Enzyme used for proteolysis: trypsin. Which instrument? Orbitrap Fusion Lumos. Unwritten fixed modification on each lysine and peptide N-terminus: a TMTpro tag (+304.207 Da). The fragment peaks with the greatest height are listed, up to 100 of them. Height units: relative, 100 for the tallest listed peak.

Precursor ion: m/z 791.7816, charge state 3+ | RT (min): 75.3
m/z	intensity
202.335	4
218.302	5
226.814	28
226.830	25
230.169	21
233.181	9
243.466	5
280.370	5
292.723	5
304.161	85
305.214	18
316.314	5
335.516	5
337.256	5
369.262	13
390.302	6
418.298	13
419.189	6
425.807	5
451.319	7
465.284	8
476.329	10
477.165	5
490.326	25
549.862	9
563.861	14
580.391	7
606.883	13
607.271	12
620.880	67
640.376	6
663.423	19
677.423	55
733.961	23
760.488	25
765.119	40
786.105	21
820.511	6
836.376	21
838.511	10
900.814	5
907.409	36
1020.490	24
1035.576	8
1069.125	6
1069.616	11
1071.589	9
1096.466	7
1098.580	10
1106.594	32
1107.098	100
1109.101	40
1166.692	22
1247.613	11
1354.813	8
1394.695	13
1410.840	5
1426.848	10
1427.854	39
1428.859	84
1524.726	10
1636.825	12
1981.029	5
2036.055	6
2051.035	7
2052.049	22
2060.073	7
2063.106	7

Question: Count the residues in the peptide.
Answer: The peptide is 15 residues long.

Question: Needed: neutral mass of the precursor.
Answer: Result 2372.323 Da; calc: (m/z − 1.00728) × 3.

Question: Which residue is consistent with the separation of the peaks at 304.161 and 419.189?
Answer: The peaks are 115.028 apart, matching aspartate (D) with residue mass 115.027.

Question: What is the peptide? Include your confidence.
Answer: KLEFNLLATQSTDER, probability 99%

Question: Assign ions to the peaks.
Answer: 304.161 [y2] | 305.214 [cleaved tag] | 369.262 [b1^2] | 419.189 [y3] | 425.807 [b2^2] | 490.326 [b3^2] | 563.861 [b4^2] | 607.271 [y5] | 620.880 [b5^2] | 677.423 [b6^2] | 733.961 [b7^2] | 760.488 [b8-H2O^2] | 786.105 [parent-NH3^3] | 836.376 [y7] | 907.409 [y8] | 1020.490 [y9] | 1035.576 [b13^2] | 1247.613 [y11] | 1394.695 [y12] | 1636.825 [y14]

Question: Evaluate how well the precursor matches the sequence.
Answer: The computed m/z is 791.7805; the error is therefore +1.4 ppm.

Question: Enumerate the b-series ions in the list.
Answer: b1, b2, b3, b4, b5, b6, b7 and b13.

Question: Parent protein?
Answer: Chemotaxis protein (Bd0121, Q6MRG4), residues 65 to 79.